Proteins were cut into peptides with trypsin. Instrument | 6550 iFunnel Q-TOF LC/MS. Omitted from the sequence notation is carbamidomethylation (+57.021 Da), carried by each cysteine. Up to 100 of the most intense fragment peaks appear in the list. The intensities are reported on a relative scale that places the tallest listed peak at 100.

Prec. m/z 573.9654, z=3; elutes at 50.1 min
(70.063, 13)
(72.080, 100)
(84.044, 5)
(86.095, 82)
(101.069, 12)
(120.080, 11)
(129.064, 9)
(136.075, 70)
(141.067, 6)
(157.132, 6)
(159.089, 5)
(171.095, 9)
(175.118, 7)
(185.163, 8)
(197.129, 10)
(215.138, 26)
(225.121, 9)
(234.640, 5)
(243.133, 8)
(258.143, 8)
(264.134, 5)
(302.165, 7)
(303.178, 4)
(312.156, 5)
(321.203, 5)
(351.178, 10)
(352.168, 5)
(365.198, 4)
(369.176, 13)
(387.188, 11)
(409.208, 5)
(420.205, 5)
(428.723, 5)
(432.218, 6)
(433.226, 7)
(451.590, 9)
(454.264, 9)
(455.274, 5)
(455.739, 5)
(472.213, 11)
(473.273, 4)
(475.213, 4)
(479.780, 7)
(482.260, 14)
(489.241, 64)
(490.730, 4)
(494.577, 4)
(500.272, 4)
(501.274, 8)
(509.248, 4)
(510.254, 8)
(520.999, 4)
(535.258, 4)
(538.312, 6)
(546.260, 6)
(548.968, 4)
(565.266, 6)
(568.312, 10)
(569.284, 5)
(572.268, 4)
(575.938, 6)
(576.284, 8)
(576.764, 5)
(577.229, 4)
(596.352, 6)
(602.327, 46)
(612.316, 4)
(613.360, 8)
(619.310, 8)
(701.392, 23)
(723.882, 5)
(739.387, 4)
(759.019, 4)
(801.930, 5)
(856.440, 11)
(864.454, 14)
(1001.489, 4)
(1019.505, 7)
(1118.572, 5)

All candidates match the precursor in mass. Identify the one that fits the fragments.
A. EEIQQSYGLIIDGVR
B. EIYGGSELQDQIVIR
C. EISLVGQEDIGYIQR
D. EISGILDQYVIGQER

Choice D (EISGILDQYVIGQER).

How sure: 0.99
Matched peaks: {"72.080": "imm. V", "84.044": "imm. E-H2O", "86.095": "imm. L/I", "136.075": "imm. Y", "175.118": "y1+", "215.138": "a2+", "225.121": "b2-H2O+", "243.133": "b2+", "258.143": "internal-ISG", "312.156": "b3-H2O+", "369.176": "b4-H2O+", "387.188": "b4+", "432.218": "y3+", "472.213": "y4-NH3+", "482.260": "b5-H2O+", "489.241": "y4+", "500.272": "b5+", "602.327": "y5+", "613.360": "b6+", "701.392": "y6+", "739.387": "y13++", "856.440": "b8+", "864.454": "y7+", "1001.489": "b9-H2O+", "1019.505": "b9+", "1118.572": "b10+"}